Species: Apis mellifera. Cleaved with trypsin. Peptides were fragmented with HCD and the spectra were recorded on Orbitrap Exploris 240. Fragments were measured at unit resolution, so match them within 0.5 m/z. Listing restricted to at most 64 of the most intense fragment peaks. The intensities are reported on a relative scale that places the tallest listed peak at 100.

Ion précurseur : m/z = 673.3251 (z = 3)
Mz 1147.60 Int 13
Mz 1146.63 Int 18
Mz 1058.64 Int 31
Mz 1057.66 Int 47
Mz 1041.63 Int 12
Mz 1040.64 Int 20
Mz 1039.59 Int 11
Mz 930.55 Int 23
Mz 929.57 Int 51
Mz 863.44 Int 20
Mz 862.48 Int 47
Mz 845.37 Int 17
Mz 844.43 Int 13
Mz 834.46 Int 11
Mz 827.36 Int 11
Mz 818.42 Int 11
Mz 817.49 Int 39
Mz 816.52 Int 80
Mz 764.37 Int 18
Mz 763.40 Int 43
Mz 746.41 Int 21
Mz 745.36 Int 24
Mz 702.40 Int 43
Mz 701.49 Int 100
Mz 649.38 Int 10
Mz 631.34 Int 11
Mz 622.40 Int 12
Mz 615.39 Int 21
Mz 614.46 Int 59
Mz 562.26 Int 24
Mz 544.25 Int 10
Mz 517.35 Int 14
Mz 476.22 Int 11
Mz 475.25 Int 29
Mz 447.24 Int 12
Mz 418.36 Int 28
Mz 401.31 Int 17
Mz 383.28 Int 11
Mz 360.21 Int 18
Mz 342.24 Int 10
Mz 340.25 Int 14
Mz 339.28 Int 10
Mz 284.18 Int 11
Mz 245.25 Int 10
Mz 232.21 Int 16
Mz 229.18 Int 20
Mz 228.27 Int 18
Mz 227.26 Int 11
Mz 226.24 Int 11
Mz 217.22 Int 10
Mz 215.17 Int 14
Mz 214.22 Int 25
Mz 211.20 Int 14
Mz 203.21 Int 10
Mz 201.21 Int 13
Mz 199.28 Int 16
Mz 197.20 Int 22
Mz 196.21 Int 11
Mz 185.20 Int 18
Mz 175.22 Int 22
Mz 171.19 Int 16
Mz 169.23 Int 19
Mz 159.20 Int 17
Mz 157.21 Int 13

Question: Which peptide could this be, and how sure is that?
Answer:
- SPFDDSNVVQIDSPVWGR (99%)

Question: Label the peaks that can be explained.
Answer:
- y6, 701.49
- y7, 816.52
- y5, 614.46
- y8, 929.57
- y9, 1057.66
- b8, 862.48
- y6 M+1, 702.40
- b7, 763.40
- y7 M+1, 817.49
- y9 M+1, 1058.64
- y3, 418.36
- y2-H2O, 214.22
- b7-H2O, 745.36
- b5, 562.26
- y8 M+1, 930.55
- y1, 175.22
- y5 M+1, 615.39
- y9-NH3, 1040.64
- b8 M+1, 863.44
- b2, 185.20
- b7 M+1, 764.37
- y3-NH3, 401.31
- imm. W, 159.20
- y2, 232.21
- y4, 517.35
- a2 or y1-H2O, 157.21
- b4, 447.24
- y9-NH3 M+1, 1041.63
- b6-H2O, 631.34
- a8, 834.46
- b6, 649.38

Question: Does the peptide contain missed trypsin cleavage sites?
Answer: Missed cleavages: none.

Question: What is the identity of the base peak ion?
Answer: At m/z 701.49: y6, corresponding to the last 6 residues (SPVWGR), charge 1+.

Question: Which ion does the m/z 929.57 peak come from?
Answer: Ion y8 is the peak at m/z 929.57: the last 8 residues (IDSPVWGR), charge 1+.